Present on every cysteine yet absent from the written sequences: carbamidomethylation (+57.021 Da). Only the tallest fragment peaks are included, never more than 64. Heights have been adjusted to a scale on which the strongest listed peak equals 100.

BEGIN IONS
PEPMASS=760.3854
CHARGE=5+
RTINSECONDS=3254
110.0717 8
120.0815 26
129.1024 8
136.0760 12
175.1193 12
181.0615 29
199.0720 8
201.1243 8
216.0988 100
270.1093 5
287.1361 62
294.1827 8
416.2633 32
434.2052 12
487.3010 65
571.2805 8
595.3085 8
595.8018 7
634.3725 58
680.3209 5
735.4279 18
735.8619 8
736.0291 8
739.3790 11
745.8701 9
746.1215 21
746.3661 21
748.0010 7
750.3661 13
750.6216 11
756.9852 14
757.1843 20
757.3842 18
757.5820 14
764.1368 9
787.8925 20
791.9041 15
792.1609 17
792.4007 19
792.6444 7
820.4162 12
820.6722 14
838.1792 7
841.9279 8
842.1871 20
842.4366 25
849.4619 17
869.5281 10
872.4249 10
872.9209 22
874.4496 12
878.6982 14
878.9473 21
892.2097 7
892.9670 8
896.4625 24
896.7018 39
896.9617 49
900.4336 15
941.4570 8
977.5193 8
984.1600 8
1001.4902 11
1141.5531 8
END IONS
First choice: SQAFSLILAHHIM(+15.99)GAGFGFHNIKDPDQNTFAGLAR 0.90
Modified residues: oxidation on M13; Formula: C171H257N49O48S; Calculated mass: 3796.8896 Da; Error: +0.3 ppm; Protein: Toll-like receptor 5 (TLR5, O60602); Organism: Homo sapiens; Precursor neutral mass: 3796.891 Da; Order not fixed by the main ion series: S1-Q2, S5-D24, P25-D26, N28-T29, G32-A34
Explained peaks: 110.0717: imm. H; 120.0815: imm. F; 175.1193: y1; 199.0720: b2-NH3; 201.1243: int(SL); 216.0988: b2; 270.1093: b3-NH3; 287.1361: b3; 416.2633: y4; 434.2052: b4; 487.3010: y5; 595.3085: y11^2; 634.3725: y6; 756.9852: prec-NH3^5; 757.1843: prec-NH3^5+i; 757.3842: prec-NH3^5+2i; 757.5820: prec-NH3^5+3i; 849.4619: y8; 977.5193: y9

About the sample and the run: The sample derives from Homo sapiens. Cleavage enzyme: trypsin. Frag. method: HCD.